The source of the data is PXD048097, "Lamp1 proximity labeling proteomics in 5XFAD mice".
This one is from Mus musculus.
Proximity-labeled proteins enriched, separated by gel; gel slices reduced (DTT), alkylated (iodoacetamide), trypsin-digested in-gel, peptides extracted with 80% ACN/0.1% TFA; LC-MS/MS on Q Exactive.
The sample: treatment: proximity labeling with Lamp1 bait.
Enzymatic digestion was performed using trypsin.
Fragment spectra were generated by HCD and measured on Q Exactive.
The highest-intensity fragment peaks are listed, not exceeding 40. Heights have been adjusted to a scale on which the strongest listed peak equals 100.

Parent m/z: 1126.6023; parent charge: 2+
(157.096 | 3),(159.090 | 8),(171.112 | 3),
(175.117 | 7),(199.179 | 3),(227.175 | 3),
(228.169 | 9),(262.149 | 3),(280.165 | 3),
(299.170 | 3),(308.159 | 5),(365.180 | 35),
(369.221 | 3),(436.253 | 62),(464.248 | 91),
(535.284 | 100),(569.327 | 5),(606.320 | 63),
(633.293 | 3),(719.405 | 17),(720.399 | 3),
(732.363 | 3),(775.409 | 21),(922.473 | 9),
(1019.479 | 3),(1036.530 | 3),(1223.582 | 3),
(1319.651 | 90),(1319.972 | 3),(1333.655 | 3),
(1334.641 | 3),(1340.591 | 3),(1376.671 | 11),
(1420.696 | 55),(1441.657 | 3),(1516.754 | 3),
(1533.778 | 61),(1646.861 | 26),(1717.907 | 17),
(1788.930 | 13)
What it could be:
- [-17.0265]-QPVGVAAIITPWNFPSAMITR [0.99]
Elemental formula: C105H162N26O27S; Calculated monoisotopic mass: 2251.1823 Da; Precursor error: +3.4 ppm; Bonds covered: 11 of 20; Protein: Succinate-semialdehyde dehydrogenase, mitochondrial (Aldh5a1, Q8BWF0); Species: Mus musculus; Stretches of unproven order: Q1-V3, P11-N13, P15-T20
Peak labels: 535.284 -> b6 | 464.248 -> b5 | 1319.651 -> y11 | 606.320 -> b7 | 436.253 -> a5 | 1533.778 -> y13 | 1420.696 -> y12 | 365.180 -> b4 | 1646.861 -> y14 | 775.409 -> y7 | 719.405 -> b8 | 1717.907 -> y15 | 1788.930 -> y16 | 922.473 -> y8 | 159.090 -> immonium W | 175.117 -> y1 | 308.159 -> b3 | 299.170 -> GVAA internal | 227.175 -> II internal | 280.165 -> a3 | 1516.754 -> y13-NH3 | 157.096 -> VG internal | 199.179 -> II-CO internal | 171.112 -> VA internal